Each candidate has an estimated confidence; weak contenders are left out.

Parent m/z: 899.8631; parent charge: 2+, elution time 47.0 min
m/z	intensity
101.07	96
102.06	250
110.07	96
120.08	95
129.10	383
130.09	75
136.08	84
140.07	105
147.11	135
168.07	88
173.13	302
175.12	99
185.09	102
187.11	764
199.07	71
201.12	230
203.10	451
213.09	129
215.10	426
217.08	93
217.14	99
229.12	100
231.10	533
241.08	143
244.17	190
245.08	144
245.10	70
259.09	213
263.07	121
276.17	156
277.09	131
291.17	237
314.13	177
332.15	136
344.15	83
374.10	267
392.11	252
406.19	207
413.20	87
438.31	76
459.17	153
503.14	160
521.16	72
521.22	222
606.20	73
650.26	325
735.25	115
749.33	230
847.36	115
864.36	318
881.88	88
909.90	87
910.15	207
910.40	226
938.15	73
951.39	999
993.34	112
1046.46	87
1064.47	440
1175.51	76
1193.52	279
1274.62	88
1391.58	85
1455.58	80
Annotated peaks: E immonium 102.06 | y1-H2O 129.10 | y1-NH3 130.09 | y1 147.11 | internal LS-CO 173.13 | a2 187.11 | internal LS 201.12 | b2 215.10 | internal ED-CO 217.08 | internal VE 229.12 | internal ED 245.08 | internal DM[Oxidation] 263.07 | internal M[Oxidation]E 277.09 | y3 291.17 | b3 344.15 | internal EDM[Oxidation]-H2O 374.10 | internal EDM[Oxidation] 392.11 | y4 406.19 | b4 459.17 | internal EDM[Oxidation]E 521.16 | y5 521.22 | y6 650.26 | b6 735.25 | y7 749.33 | y8 864.36 | y9 951.39 | y10-H2O 1046.46 | y10 1064.47 | y11-H2O 1175.51 | y11 1193.52 | y13-CH4SO 1391.58 | y13 1455.58
Match: DVEDM[Oxidation]ELSDVEDDGSK
Match probability: 99%
Also possible: none
Mass error: +1.0 ppm; Intensity explained: 63%; Bond coverage: 13 of 15; Source protein: Regulation of nuclear pre-mRNA domain-containing protein 2 (RPRD2, Q5VT52); Position in protein: 367-382; Organism: Homo sapiens

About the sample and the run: The origin of the sample is Homo sapiens. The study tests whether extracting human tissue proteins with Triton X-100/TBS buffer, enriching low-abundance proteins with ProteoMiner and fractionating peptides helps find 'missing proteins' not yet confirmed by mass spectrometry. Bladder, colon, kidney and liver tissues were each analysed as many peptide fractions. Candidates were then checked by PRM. Recorded for this sample: material: bladder tissue; method: LC-MS/MS, Q Exactive HF. For digestion, trypsin was used. Fragmentation was done with HCD.